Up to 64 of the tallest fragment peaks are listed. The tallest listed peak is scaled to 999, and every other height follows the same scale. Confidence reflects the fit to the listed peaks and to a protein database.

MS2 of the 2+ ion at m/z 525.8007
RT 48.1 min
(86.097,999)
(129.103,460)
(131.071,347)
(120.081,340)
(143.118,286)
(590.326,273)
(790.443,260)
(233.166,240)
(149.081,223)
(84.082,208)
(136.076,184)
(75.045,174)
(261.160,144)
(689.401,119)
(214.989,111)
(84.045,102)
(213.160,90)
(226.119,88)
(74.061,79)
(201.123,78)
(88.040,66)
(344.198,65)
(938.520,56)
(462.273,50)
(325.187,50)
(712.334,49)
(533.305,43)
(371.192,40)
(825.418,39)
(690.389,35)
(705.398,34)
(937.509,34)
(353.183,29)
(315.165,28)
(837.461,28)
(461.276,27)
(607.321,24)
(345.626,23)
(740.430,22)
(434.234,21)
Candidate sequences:
1) IFTVGASSIR [0.99]
Modified residues: none | Monoisotopic mass: 1049.5869 Da | Intensity explained: 49% | Bond coverage: 5 of 9 | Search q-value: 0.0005 | Source protein: Origin recognition complex subunit 2 (PF3D7_0705300, Q8IC17) | Order not shown by the fragments: A6-R10
Identified fragments: 86.097 Imm-L/I, 120.081 Imm-F, 590.326 y6+, 790.443 y8+, 233.166 a2+, 261.160 b2+, 689.401 y7+, 74.061 Imm-T, 201.123 int TV, 344.198 b3-H2O+, 533.305 y5+, 937.509 y9+, 315.165 int VGAS, 461.276 b4+

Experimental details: Species sampled: Plasmodium falciparum 3D7. The study identifies proteins associated with var virulence gene regulatory elements in Plasmodium falciparum by targeting a tagged, catalytically inactive Cas9 to var promoters or introns, cross-linking, and immunoprecipitating chromatin for label-free proteomics. A non-targeted dCas9 strain served as background control, with replicate immunoprecipitations per strain. Conditions of this sample: strain: 3D7. Enzyme: trypsin. Instrument: Q Exactive HF-X; fragmentation: HCD.